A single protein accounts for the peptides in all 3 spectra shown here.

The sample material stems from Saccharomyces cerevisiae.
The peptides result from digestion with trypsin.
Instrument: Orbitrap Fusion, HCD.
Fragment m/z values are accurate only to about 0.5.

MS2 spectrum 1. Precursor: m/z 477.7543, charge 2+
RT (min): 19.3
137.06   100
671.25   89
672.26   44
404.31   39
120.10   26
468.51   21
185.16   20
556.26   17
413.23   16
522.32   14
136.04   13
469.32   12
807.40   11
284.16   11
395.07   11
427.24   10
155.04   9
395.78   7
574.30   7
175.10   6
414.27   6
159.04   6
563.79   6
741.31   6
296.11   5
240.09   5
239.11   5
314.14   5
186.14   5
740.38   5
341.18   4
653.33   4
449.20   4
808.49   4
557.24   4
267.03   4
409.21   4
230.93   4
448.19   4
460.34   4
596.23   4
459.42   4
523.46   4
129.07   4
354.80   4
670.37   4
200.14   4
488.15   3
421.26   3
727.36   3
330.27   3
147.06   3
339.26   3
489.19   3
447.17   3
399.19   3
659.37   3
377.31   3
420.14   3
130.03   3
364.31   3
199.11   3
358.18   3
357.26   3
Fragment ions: 185.16: y1, 314.14: y2, 427.24: y3, 556.26: y4, 671.25: y5, 807.40: y6, 404.31: y6++, 284.16: b2, 399.19: b3, 296.11: y2-H2O, 409.21: y3-H2O, 653.33: y5-H2O, 468.51: p-H2O++, 557.24: y4 M+1, 672.26: y5 M+1, 808.49: y6 M+1
ID: FK[+8.0142]DELER[+10.0083] [99%]

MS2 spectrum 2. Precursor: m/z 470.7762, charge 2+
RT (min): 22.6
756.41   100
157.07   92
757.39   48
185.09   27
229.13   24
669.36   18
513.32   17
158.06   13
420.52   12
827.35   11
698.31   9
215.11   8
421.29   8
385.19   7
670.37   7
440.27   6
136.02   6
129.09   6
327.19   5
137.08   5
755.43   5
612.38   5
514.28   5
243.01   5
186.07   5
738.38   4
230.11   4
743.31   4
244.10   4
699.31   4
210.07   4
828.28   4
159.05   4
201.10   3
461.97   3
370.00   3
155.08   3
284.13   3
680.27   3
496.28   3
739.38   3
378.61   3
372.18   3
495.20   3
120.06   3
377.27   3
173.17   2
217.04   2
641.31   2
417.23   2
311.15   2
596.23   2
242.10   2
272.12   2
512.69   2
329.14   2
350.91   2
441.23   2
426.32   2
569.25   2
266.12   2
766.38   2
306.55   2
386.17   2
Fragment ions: 284.13: y2, 385.19: y3, 513.32: y4, 612.38: y5, 669.36: y6, 756.41: y7, 272.12: b3, 329.14: b4, 266.12: y2-H2O, 496.28: y4-NH3, 311.15: b4-H2O, 157.07: a2, 185.09: y1 or b2, 386.17: y3 M+1, 514.28: y4 M+1, 670.37: y6 M+1, 757.39: y7 M+1
ID: AISGVQTVR[+10.0083] [99%]

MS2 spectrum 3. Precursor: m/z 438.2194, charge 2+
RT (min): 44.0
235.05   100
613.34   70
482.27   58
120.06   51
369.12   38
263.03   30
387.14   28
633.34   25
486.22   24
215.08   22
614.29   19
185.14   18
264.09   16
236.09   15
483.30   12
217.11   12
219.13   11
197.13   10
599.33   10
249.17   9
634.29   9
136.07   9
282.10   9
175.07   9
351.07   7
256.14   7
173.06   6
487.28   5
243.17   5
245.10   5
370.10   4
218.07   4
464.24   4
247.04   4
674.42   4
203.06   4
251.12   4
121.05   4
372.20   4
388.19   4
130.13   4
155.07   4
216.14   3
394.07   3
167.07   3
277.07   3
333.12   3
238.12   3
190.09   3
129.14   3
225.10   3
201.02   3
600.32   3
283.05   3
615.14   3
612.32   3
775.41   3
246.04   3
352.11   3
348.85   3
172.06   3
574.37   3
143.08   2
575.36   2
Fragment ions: 185.14: y1, 282.10: y2, 369.12: y3, 482.27: y4, 613.34: y5, 263.03: b2, 394.07: b3, 167.07: y1-H2O, 464.24: y4-H2O, 245.10: b2-H2O, 235.05: a2, 120.06: imm F, 370.10: y3 M+1, 483.30: y4 M+1, 614.29: y5 M+1
ID: DFMISPR[+10.0083] [99%]

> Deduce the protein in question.
Eukaryotic translation initiation factor 2 subunit gamma (GCD11, P32481).

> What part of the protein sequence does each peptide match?
AISGVQTVR (119-127), FKDELER (128-134), DFMISPR (308-314).

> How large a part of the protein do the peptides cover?
23 of its 527 residues (4%).